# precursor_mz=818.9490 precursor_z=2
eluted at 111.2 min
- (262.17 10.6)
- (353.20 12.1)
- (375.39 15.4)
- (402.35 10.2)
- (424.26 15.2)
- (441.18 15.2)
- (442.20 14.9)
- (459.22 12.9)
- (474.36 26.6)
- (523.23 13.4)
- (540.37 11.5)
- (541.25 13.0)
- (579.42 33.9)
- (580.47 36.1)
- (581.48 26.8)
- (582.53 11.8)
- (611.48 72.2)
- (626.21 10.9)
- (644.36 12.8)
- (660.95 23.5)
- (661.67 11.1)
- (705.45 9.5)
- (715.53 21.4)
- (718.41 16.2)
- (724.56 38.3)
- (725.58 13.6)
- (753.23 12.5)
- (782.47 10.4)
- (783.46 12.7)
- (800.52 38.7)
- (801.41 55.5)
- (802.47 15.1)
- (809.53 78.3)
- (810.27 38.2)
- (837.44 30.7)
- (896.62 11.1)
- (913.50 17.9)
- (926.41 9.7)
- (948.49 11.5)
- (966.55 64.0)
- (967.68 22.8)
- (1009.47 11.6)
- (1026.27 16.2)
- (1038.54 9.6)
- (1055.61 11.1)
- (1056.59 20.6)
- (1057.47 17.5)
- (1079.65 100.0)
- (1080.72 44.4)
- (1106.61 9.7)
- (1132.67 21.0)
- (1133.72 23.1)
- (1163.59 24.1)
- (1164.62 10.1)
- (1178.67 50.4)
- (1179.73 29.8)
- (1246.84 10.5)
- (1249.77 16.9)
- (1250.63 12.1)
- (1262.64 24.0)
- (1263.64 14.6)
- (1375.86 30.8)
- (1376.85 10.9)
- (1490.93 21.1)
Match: SNDAAVLEILHVLDK - almost certain
Mods: none
Elemental formula: C72H121N19O24
Error: +0.2 ppm
Backbone bonds with an ion: 13 of 14
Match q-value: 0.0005
Organism: Saccharomyces cerevisiae
Neutral mass: 1635.883 Da
Ions assigned: 1079.65 is y9, 809.53 is prec-H2O++, 611.48 is y5, 966.55 is y8, 1178.67 is y10, 1080.72 is y9 M+1, 800.52 is b8, 724.56 is y6, 1375.86 is b13, 837.44 is y7, 1179.73 is y10 M+1, 474.36 is y4, 1163.59 is b11, 1262.64 is b12, 660.95 is y12++, 967.68 is y8 M+1, 1490.93 is b14, 913.50 is b9, 1249.77 is y11, 718.41 is y13++, 375.39 is y3, 441.18 is b5-H2O, 1263.64 is b12 M+1, 725.58 is y6 M+1, 541.25 is b6-NH3, 459.22 is b5, 783.46 is b8-NH3, 1250.63 is y11 M+1, 1009.47 is b10-NH3, 540.37 is b6-H2O or y9++, 948.49 is y8-H2O, 1376.85 is b13 M+1, 262.17 is y2, 782.47 is b8-H2O, 1164.62 is b11 M+1

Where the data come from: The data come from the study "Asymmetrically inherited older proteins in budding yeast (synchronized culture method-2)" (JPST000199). The sample under study is from Saccharomyces cerevisiae. Recorded for this sample: run type: fraction series; material: daughter cells; time: one synchronized cell cycle from virgin G1 cells; fraction: 4. The sample was digested using trypsin. The mass spectrometer used for acquisition was LTQ Orbitrap. Low-resolution MS/MS; allow 0.5 m/z on fragment masses.